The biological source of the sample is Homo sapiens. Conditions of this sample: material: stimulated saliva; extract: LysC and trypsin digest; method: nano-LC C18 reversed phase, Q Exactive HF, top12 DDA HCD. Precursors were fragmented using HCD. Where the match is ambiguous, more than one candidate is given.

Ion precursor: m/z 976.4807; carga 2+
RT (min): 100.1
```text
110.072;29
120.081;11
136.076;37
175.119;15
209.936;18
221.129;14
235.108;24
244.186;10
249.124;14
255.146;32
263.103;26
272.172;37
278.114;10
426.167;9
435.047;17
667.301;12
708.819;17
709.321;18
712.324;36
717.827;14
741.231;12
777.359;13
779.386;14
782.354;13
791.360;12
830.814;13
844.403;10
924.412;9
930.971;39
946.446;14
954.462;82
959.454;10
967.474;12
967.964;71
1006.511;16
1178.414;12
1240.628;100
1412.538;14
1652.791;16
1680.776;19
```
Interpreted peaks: y1 +R 175.119, y2 +P 272.172, y6 779.386, y8 +NI 1006.511, y10 +PH 1240.628, b2 +TF 249.124, b5 +FC[Carbamidomethyl]R 712.324, b7 +PH 946.446, b10++ +NIC[Carbamidomethyl] 667.301, b11++ +T 717.827, b12++ +F 791.360, b13 +V 1680.776, y2-NH3 255.146, b11-H2O++ 708.819, b12-H2O++ 782.354, a2 221.129, a13 1652.791, prec-H2O++ 967.474, prec-NH3++ 967.964, imm H 110.072, imm F 120.081, b11-H2O++ iso1 709.321
Proposed peptides:
  TFFC[Carbamidomethyl]RPHNIC[Carbamidomethyl]TFVPR (confident, 99%)
Modifications: carbamidomethylation on C4 and carbamidomethylation on C10
Elemental formula: C88H130N26O21S2
Precursor error: +6.3 ppm
Explained intensity: 59%
Cleavages seen: 9 of 14
Taxon: Homo sapiens
Order not shown by the fragments: T1-F2, F3-R5, P6-H7, N8-I9